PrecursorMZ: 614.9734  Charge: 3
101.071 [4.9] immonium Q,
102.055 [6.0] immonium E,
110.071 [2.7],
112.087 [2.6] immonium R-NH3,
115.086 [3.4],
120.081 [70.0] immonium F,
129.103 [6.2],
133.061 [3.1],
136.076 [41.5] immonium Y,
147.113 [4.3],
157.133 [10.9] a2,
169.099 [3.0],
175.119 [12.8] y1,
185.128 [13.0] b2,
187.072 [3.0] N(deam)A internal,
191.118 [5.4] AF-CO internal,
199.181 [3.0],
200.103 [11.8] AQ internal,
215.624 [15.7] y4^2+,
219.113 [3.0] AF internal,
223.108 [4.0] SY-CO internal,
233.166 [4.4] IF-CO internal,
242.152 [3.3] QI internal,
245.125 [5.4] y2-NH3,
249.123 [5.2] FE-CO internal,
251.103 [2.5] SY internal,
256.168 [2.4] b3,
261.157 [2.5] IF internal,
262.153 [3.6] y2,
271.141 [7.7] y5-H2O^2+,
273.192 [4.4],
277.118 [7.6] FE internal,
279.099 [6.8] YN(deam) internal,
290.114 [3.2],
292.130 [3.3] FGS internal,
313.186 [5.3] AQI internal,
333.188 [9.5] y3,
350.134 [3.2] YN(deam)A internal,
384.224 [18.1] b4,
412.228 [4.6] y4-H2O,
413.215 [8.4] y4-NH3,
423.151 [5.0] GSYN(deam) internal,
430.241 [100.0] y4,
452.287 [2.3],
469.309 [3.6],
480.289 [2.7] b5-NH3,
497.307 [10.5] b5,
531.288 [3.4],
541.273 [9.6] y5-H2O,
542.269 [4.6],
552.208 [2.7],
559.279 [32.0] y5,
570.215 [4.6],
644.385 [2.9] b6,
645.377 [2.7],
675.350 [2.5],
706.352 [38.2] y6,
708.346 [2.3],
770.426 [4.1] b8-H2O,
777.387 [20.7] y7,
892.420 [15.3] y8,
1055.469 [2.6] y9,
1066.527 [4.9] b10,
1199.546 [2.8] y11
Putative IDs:
#1 LAAQIFGSYN(deam)AFEPASR [confident]
Modifications: deamidation on N10
Elemental formula: C84H123N21O26
Calculated mass: 1841.8948 Da
Matched intensity: 90%
Protein match: Cytochrome b-c1 complex subunit 1, mitochondrial (COR1, P07256)
Protein's organism: Saccharomyces cerevisiae

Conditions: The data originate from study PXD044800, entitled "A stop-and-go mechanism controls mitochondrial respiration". The sample under study is from Saccharomyces cerevisiae. Recorded for this sample: material: mitochondria. The peptides come from proteins digested with trypsin. Instrument used: Orbitrap Exploris 480.